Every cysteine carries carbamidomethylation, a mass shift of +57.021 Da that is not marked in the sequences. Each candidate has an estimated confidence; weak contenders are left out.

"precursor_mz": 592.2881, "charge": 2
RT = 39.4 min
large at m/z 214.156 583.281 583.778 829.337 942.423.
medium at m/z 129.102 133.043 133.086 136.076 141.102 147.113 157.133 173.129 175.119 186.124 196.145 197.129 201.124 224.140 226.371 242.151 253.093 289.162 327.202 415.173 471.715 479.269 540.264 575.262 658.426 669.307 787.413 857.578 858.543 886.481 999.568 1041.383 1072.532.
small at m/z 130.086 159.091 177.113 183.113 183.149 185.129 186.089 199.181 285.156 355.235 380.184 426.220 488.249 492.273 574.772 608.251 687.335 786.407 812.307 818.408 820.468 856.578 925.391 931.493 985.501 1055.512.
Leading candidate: QLLCENHNR (prob. 0.99)
PTMs: only the fixed ones | Mass error: +4.4 ppm | Intensity explained: 45% | Bonds covered: 8 of 8 | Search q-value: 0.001 | Observed mass: 1182.562 Da | Specificity: one end was not made by the enzyme
Fragment ions: 133.043 (imm C(cam)), 175.119 (y1), 214.156 (a2), 224.140 (b2-H2O), 242.151 (b2), 289.162 (y2), 355.235 (b3), 415.173 (y6^2+), 426.220 (y3), 471.715 (y7^2+), 540.264 (y4), 583.281 (precursor-H2O^2+), 583.778 (precursor-NH3^2+), 669.307 (y5), 812.307 (y6-NH3), 829.337 (y6), 925.391 (y7-NH3), 942.423 (y7), 1055.512 (y8)

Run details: This sample is of Homo sapiens origin. The sample was digested using trypsin. Data were collected with HCD fragmentation on Orbitrap Exploris 480.